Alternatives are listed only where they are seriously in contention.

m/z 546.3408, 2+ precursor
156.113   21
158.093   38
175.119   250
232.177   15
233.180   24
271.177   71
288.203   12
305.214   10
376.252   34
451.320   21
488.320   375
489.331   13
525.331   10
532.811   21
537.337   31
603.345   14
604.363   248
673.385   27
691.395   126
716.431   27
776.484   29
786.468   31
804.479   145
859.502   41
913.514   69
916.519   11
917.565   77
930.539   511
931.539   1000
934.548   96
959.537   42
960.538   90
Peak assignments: 175.119 -> y1 +R, 288.203 -> y2 +L, 488.320 -> y4 +SI, 603.345 -> y5 +D, 716.431 -> y6 +L, 376.252 -> b1 +(tmtpro)-A, 489.331 -> b2 +L, 604.363 -> b3 +D, 691.395 -> b4 +S, 804.479 -> b5 +I, 917.565 -> b6 +L, 158.093 -> y1-NH3, 271.177 -> y2-NH3, 673.385 -> b4-H2O, 786.468 -> b5-H2O, 776.484 -> a5, 537.337 -> p-H2O++, 305.214 -> tag ion
What it could be: {"(tmtpro)-ALDSILR": 0.50, "(tmtpro)-ALDSIIR": 0.50}

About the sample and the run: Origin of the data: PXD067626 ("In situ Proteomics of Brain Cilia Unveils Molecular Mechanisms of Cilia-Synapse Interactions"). Sample origin: Mus musculus. Sample conditions: extract: streptavidin-enriched biotinylated proteins; fraction: fraction 6. Proteolysis was carried out with trypsin. Fragmentation technique: HCD.